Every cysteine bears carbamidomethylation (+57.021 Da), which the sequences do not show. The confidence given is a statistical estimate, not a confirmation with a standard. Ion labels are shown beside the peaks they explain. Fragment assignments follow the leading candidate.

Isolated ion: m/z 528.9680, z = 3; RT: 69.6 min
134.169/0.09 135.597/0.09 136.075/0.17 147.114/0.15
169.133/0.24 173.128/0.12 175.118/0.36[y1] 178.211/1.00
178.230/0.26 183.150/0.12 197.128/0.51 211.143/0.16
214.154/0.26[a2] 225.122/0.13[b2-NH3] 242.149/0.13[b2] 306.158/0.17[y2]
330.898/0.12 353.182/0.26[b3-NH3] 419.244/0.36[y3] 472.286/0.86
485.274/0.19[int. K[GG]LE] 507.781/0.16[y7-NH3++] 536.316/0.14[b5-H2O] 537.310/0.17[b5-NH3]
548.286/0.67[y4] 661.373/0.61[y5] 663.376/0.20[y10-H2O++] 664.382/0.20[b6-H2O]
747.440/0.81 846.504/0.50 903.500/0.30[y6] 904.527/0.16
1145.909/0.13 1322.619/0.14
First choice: QIQLAQK[GG]LEIMR [99%]
Formula: C68H121N21O20S; Mass error: +0.3 ppm; Share of listed intensity explained: 43%; Backbone bonds with an ion: 7 of 11; Measured neutral mass: 1583.882 Da

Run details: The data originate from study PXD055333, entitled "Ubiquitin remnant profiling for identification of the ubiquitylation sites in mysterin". The material is from Homo sapiens. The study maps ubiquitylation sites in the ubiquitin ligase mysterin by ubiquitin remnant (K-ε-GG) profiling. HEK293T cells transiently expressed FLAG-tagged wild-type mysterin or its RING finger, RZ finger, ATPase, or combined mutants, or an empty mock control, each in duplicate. The sample: strain: HEK293T; material: cells; genotype: mysterin RZ finger mutant (H4509A) overexpression; extract: K-ε-GG ubiquitin remnant peptide enrichment. Peptides were generated by digestion with trypsin. The measurements used Orbitrap Fusion Lumos as the mass spectrometer and HCD for fragmentation.